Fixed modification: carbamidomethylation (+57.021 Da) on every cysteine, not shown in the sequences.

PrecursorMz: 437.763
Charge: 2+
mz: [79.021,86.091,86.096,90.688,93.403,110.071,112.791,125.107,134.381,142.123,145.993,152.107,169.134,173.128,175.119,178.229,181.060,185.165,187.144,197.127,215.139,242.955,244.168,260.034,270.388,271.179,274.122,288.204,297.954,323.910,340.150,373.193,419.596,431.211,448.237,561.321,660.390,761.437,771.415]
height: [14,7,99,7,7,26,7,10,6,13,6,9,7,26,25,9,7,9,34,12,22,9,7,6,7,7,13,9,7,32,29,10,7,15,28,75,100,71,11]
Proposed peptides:
  LTVLCLR (prob. 99%)
Intensity explained: 65%
Backbone bonds with an ion: 6 of 6
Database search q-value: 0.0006
Protein match: AF4/FMR2 family member 4 (AFF4, Q9UHB7)
Measured neutral mass: 873.511 Da
Residues whose order the peaks leave open: none
Annotated peaks:
- 660.390: y5
- 86.096: immonium L/I
- 561.321: y4
- 761.437: y6
- 187.144: a2
- 448.237: y3
- 175.119: y1
- 215.139: b2
- 431.211: y3-NH3
- 274.122: internal LC
- 197.127: b2-H2O
- 373.193: internal VLC
- 288.204: y2
- 271.179: y2-NH3

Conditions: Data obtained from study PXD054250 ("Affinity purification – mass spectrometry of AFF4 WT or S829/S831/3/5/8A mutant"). The analysed material came from Homo sapiens. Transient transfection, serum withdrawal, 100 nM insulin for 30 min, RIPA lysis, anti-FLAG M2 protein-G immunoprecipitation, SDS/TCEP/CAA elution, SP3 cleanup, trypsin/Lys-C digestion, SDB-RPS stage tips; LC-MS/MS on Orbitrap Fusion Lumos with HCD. Experimental condition: strain: HEK293T; material: cells; treatment: insulin; dose: 100 nM; time: 30 min; extract: anti-FLAG immunoprecipitation. Digestion enzyme: trypsin. The instrument in this experiment was Orbitrap Fusion Lumos. Fragment peaks have been charge-reduced to 1+ wherever their charge could be determined.